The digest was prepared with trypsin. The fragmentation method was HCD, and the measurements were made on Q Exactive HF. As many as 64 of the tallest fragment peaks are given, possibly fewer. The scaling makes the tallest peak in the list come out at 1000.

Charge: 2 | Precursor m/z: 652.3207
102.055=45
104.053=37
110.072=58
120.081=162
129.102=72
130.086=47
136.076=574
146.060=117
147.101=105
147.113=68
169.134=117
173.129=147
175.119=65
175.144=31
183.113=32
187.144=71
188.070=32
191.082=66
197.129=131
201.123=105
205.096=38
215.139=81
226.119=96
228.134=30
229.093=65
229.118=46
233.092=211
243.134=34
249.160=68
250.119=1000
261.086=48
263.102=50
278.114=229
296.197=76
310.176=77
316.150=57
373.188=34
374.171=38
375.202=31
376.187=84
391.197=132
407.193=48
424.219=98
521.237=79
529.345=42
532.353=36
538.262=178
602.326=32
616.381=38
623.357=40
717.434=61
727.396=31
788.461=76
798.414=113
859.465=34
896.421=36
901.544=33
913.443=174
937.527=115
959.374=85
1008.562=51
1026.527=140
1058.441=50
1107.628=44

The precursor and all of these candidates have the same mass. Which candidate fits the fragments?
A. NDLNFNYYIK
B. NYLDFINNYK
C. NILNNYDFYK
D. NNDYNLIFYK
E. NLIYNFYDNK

Answer B: NYLDFINNYK. Matched b and y ion counts: 2 for A, 9 for B, 3 for C, 3 for D and 3 for E.

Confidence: 0.99
Matched peaks: 147.11 [y1+], 310.18 [y2+], 424.22 [y3+], 538.26 [y4+], 798.41 [y6+], 913.44 [y7+], 1026.53 [y8+], 278.11 [b2+], 391.20 [b3+], 129.10 [y1-H2O+], 130.09 [y1-NH3+], 407.19 [y3-NH3+], 521.24 [y4-NH3+], 896.42 [y7-NH3+], 261.09 [b2-NH3+], 373.19 [b3-H2O+], 374.17 [b3-NH3+], 250.12 [a2+], 201.12 [int LD-CO], 228.13 [int IN], 229.09 [int NN], 229.12 [int LD], 263.10 [int DF], 375.20 [int FIN], 376.19 [int LDF], 120.08 [imm(F)], 136.08 [imm(Y)]